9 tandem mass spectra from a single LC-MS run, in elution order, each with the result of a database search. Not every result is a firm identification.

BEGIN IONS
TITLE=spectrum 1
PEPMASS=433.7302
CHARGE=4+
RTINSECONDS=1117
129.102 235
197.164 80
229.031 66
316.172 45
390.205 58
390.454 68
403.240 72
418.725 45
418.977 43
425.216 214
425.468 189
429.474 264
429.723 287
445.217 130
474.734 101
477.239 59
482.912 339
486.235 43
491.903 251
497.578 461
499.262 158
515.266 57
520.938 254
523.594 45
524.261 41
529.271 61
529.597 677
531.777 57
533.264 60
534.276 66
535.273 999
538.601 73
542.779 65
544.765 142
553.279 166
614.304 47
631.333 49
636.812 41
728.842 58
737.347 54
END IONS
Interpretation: KLGGRDSRSGSPMARR(+0.98)
Reliability: long shot, 25%
Could also be: KLGGRDSRSGSPMAR(+0.98)R, long shot, 10%
Peak assignments (best match): 535.273 y15+++, 497.578 y14+++, 429.723 precursor-NH3++++ isotope, 429.474 precursor-NH3++++, 553.279 y10++, 499.262 b10-NH3++, 544.765 y10-NH3++, 403.240 y3, 534.276 y4, 542.779 b11-NH3++, 515.266 internal-RDSR, 737.347 y14-NH3++, 631.333 y5, 614.304 y5-NH3, 316.172 y5++

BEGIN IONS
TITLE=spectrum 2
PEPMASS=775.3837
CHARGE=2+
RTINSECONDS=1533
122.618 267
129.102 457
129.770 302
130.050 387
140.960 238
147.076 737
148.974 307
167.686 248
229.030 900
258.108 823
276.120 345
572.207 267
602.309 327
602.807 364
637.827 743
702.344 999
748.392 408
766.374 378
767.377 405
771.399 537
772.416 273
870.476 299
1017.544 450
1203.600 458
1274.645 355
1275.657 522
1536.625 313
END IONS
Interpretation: KRKQN(+0.98)DVFGEAEQ
Reliability: likely, 80%
Could also be: KRKQ(+0.98)NDVFGEAEQ, long shot, 15%
Protein's organism: Homo sapiens
Peak assignments (best match): 702.344 b12++, 258.108 y2-H2O, 637.827 b11++, 147.076 y1, 771.399 b6, 1275.657 b11 isotope, 1203.600 b10, 1017.544 b8, 130.050 y1-NH3, 766.374 precursor-H2O++, 602.807 b10++ isotope, 1274.645 b11, 276.120 y2, 602.309 b10++, 870.476 b7

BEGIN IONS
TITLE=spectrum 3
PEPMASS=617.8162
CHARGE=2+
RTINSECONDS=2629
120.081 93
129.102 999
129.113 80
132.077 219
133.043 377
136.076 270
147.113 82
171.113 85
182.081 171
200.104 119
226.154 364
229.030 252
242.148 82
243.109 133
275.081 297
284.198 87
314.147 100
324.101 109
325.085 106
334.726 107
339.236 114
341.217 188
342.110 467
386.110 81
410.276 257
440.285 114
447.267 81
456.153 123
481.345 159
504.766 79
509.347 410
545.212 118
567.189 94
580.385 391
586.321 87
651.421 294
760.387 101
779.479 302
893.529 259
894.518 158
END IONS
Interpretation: PKIAVAAQNC(+57.02)Y
Reliability: near certain, 99%
PTMs: carbamidomethylation on C10
Precursor error: +0.2 ppm
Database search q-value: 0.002
Protein's organism: Homo sapiens
Peak assignments: 342.110 y2, 509.347 b5, 580.385 b6, 133.043 immonium C(cam), 226.154 b2, 779.479 b8, 275.081 internal-NC(+57.02), 651.421 b7, 136.076 immonium Y, 893.529 b9, 410.276 b4, 182.081 y1, 243.109 internal-QN, 456.153 y3, 200.104 internal-AQ, 339.236 b3, 324.101 y2-H2O, 314.147 internal-AQN, 567.189 y4-NH3, 284.198 internal-IAV, 171.113 internal-AV, 242.148 internal-AVA, 447.267 b9++

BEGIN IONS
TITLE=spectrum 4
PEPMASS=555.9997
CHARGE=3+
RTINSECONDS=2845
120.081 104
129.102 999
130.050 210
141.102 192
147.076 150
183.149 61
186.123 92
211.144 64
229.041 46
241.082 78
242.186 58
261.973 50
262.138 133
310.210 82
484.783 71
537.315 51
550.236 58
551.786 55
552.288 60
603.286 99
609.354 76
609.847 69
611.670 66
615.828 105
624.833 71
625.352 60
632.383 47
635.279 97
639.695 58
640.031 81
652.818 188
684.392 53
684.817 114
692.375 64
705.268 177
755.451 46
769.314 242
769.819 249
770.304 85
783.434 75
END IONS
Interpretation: GKEVAAQVKAPLVLKD
Reliability: toss-up, 40%
Peak assignments: 262.138 y2, 186.123 b2, 783.434 b8, 755.451 y7

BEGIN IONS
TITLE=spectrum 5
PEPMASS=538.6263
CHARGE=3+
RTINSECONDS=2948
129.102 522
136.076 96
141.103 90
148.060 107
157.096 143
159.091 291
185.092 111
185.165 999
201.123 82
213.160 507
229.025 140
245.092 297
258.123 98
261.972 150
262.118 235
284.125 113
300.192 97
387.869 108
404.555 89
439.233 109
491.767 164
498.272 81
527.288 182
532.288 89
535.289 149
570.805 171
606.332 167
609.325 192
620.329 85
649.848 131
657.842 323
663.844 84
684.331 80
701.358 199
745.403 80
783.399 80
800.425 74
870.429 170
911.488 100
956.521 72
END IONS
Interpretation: VLSPADK(+57.02)TNVKAAWG
Reliability: long shot, 25%
Could also be: VLSPAD(+57.02)KTNVKAAWG, long shot, 15%
Peak assignments (best match): 185.165 a2, 213.160 b2, 657.842 y12++, 159.091 immonium W, 262.118 y2, 701.358 y13++, 609.325 y11++, 157.096 internal-SP-CO, 284.125 internal-PAD, 185.092 internal-SP, 258.123 internal-AW, 300.192 b3, 532.288 y5, 201.123 internal-LS, 684.331 internal-PADK(+57.02)TN, 745.403 y7

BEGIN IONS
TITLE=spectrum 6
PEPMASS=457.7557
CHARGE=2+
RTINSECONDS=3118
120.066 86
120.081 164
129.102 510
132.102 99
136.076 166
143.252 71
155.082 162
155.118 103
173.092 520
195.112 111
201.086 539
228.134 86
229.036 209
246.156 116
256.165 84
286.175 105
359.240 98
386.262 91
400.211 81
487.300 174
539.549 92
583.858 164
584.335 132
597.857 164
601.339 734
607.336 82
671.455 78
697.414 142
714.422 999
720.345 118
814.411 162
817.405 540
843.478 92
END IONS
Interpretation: AELNQLRA
Reliability: near certain, 99%
PTMs: none
Precursor error: -1.4 ppm
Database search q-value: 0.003
Protein's organism: Homo sapiens
Peak assignments: 714.422 y6, 601.339 y5, 201.086 b2, 173.092 a2, 487.300 y4, 246.156 y2, 286.175 a3, 359.240 y3, 843.478 y7, 228.134 internal-LN

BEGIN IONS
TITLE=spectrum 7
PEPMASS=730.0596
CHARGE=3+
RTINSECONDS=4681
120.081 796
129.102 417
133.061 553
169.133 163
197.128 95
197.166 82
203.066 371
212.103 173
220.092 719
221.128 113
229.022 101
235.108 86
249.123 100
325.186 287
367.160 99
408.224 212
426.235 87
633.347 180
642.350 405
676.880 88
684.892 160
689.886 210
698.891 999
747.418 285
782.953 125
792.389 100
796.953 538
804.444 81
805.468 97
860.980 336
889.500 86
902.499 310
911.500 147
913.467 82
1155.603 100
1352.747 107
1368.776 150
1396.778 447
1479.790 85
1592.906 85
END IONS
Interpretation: KLLEGEENRITIPVQTFSN
Reliability: near certain, 99%
PTMs: none
Precursor error: +1.6 ppm
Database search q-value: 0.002
Protein's organism: Homo sapiens
Peak assignments: 698.891 b12++, 120.081 immonium F, 220.092 y2, 133.061 y1, 796.953 b14++, 1396.778 b12, 642.350 b11++, 203.066 y2-NH3, 860.980 b15++, 902.499 b16-H2O++, 325.186 internal-PVQ, 747.418 b13++, 689.886 b12-H2O++, 633.347 b11-H2O++, 169.133 b3-H2O++, 1368.776 a12, 911.500 b16++, 221.128 internal-TF-CO, 792.389 y7, 249.123 internal-TF, 367.160 y3, 197.128 internal-PV, 426.235 internal-PVQT, 235.108 internal-FS, 1592.906 b14, 913.467 b8

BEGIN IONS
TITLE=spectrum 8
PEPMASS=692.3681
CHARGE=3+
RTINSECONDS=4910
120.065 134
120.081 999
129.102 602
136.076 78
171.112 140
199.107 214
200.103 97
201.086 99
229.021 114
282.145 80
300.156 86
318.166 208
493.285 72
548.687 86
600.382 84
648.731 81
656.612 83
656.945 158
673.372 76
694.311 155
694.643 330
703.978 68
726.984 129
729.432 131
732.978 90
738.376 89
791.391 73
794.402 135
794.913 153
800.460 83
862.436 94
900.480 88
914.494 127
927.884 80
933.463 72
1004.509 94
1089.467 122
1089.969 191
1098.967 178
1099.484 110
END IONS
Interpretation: KFADLTDAAARN(+0.98)AELLRQA
Reliability: toss-up, 45%
Could also be: KFADLTDAAAR(+0.98)NAELLRQA, toss-up, 40%
Protein's organism: Homo sapiens
Peak assignments (best match): 120.081 immonium F, 794.913 b15++, 729.432 y6, 201.086 y2-NH3, 200.103 y2-H2O, 862.436 b8, 1004.509 b10, 900.480 y17++, 300.156 internal-ADL, 600.382 y5, 800.460 y7, 791.391 b7, 933.463 b9

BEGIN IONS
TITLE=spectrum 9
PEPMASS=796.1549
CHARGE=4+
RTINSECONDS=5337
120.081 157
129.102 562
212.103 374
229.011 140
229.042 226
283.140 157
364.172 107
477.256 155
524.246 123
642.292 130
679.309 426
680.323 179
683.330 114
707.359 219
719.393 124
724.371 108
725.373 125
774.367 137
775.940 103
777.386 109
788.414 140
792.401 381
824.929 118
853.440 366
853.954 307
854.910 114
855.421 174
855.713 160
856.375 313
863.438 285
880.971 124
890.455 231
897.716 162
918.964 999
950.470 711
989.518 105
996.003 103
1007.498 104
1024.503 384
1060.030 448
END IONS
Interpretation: no peptide assigned

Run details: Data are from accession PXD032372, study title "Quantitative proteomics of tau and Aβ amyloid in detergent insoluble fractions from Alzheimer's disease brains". In terms of species, the sample is from Homo sapiens. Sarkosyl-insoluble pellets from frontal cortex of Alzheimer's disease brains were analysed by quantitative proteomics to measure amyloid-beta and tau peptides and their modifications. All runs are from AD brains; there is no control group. The sample: material: frontal cortex; clinical group: Alzheimer's disease. The proteins had been digested by Lys-N. Measured on Orbitrap Eclipse (HCD).